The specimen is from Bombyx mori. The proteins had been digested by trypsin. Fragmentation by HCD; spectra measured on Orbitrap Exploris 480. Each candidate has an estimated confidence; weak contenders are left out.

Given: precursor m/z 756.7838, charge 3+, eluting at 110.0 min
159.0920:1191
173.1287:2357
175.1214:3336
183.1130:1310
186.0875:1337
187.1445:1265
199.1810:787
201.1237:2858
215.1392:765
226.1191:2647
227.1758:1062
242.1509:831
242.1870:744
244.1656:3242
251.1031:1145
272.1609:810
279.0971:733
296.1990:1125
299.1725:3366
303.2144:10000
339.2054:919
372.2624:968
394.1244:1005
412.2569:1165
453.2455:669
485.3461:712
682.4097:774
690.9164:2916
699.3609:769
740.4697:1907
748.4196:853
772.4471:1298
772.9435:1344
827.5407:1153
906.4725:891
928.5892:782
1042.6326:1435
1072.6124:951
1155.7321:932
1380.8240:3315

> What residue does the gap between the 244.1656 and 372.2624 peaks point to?
With a residue mass of 128.0950, lysine (K) matches the gap of 128.0968.

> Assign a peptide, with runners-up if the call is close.
1) VTIGQLLYPQLNTATAVLKPK [0.99]

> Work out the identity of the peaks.
173.1287 a2 | 183.1130 b2-H2O | 201.1237 b2 | 244.1656 y2 | 272.1609 TIG internal | 296.1990 b3-H2O | 299.1725 IGQ internal | 339.2054 PQL internal | 372.2624 y3 | 412.2569 IGQL internal | 453.2455 PQLN internal | 485.3461 y4 | 682.4097 y13-NH3^2 | 690.9164 y13^2 | 772.4471 y14^2 | 772.9435 y14^2 isotope | 827.5407 y8 | 928.5892 y9 | 1042.6326 y10 | 1380.8240 y13